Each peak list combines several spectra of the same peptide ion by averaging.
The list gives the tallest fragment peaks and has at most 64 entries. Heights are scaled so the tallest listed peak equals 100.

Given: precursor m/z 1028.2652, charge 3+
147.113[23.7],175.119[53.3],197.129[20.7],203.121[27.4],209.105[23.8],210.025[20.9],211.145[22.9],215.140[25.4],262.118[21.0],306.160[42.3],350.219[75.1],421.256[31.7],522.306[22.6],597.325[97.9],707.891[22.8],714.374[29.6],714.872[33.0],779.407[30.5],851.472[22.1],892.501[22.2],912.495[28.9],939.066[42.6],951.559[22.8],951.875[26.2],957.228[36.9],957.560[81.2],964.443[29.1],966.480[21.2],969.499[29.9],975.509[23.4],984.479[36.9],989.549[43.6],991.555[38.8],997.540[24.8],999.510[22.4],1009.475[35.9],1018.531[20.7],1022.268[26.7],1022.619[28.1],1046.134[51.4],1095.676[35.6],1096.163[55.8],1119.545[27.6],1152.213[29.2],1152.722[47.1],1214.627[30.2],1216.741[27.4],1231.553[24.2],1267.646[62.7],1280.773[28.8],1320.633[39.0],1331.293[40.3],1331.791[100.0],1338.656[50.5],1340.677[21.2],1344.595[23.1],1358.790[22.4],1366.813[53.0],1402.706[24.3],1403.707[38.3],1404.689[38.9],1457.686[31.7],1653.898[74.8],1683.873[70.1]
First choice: VLHATQELVTLGLAKPILIGRPN[+0.9840]VIEMR 90%
Matched intensity: 32% | Taxon: Escherichia coli | Order taken from the database: V1-L2, Q6-E7, T10-E26
Fragment matches: 175.12 y1, 209.11 y3-H2O 2+, 306.16 y2, 350.22 b3, 421.26 b4, 522.31 b5, 779.41 b7, 892.50 b8, 957.56 y26 3+, 991.56 b9, 997.54 y8-H2O, 1022.27 p-H2O 3+, 1022.62 p-H2O 3+ iso1, 1096.16 y20 2+, 1152.21 b22-H2O 2+, 1152.72 y21 2+, 1331.79 y24 2+, 1358.79 b13-NH3

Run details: Material from Escherichia coli was analysed. Fragment ions were generated by HCD.